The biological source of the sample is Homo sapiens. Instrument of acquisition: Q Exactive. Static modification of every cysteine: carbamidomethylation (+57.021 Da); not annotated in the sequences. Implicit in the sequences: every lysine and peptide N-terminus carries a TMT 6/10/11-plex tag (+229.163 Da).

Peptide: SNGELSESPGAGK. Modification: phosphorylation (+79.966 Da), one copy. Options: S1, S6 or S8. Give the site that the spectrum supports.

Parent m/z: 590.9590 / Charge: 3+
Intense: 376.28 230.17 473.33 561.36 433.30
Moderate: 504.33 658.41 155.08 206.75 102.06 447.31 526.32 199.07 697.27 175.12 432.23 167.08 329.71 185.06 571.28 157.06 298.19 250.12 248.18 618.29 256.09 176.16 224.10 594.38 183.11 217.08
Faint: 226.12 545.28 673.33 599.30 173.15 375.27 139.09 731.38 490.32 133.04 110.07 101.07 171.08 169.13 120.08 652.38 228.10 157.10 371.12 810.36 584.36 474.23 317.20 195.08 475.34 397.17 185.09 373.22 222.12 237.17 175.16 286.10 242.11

S1 bears the modification, and the peptide is S(ph)NGELSESPGAGK. The assignment to S1 agrees with b1 at 397.17, b4 at 697.27 and b5 at 810.36, while the assignment to S6 does not. Evidence: b1 at 397.17, b4 at 697.27 and b5 at 810.36. Fits S1. Does not fit S8.

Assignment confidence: 0.90
Alternatives: SNGELS(ph)ESPGAGK (0.05)
Assignments (best match):
immonium E: 102.06
int SPG-H2O: 224.10
int PGA: 226.12
tag ion: 230.17
int SPG: 242.11
y5++: 329.71
y6++: 373.22
y1: 376.28
b1: 397.17
y2: 433.30
y3: 504.33
y4: 561.36
b4-H3PO4: 599.30
y5: 658.41
b4: 697.27
b5: 810.36